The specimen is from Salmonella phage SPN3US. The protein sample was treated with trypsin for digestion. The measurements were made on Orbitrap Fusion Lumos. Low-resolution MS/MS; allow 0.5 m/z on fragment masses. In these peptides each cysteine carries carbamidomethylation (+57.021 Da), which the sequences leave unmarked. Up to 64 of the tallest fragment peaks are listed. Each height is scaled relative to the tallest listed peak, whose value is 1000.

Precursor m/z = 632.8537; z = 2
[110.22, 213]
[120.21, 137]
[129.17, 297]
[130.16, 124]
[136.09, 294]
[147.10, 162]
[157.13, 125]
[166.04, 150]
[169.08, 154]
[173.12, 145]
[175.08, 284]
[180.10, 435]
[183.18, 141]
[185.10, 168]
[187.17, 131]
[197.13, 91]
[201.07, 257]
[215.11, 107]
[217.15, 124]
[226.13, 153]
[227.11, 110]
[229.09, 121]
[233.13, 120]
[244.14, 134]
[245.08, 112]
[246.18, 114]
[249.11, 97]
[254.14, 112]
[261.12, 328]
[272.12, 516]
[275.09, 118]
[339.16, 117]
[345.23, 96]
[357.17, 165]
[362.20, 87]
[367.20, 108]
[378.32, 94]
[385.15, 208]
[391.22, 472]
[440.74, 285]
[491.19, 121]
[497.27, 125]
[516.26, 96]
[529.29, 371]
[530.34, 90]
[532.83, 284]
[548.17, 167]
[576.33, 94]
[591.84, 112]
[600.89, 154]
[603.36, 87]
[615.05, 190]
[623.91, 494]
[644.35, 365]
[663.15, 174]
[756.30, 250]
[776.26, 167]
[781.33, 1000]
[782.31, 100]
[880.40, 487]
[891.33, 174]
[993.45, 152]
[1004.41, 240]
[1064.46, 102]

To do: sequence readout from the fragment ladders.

Converting the precursor at m/z 632.8537 (2+) to neutral mass gives 1263.693 Da.

y series read C-terminus first; origin at water plus a proton (19.018):
y1 175.08: +156.06 = R
y2 246.18: +71.10 = A
y3 345.23: +99.05 = V
y5 529.29: +184.06 = possibly A + L/I, or P + S (order not shown)
y6 644.35: +115.06 = D
y7 781.33: +136.98 = H
y8 880.40: +99.07 = V
y9 993.45: +113.05 = L/I
y10 1064.46: +71.01 = A
Delta (MH+ - last y): 200.24 = possibly A + E, or L/I + S, or T + V (order not shown)

Reading the b ions from the N-terminus, with a proton (1.007) as the start:
b2 201.07: +200.06 = possibly A + E, or L/I + S, or T + V (order not shown)
b3 272.12: +71.05 = A
b4 385.15: +113.03 = L/I

Putting the steps together: <gap 200.06>ALVHD<gap 184.06>VAR. This is not a full sequence. I and L are not distinguished.

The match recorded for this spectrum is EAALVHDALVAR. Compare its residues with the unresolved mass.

EA accounts for the 200.06 gap (calc. 200.080).
AL accounts for the 184.06 gap (calc. 184.121).
Calculated mass 1263.694 Da; observed 1263.693 Da.

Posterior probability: 99%
Fragment assignments:
175.08  y1
246.18  y2
345.23  y3
529.29  y5
644.35  y6
781.33  y7
391.22  y7^2+
880.40  y8
440.74  y8^2+
993.45  y9
497.27  y9^2+
1064.46  y10
532.83  y10^2+
201.07  b2
272.12  b3
385.15  b4
157.13  y1-H2O
229.09  y2-NH3
254.14  b3-H2O
367.20  b4-H2O
603.36  b6-H2O
173.12  a2
244.14  a3
357.17  a4
623.91  parent-H2O^2+
530.34  y5 isotope
782.31  y7 isotope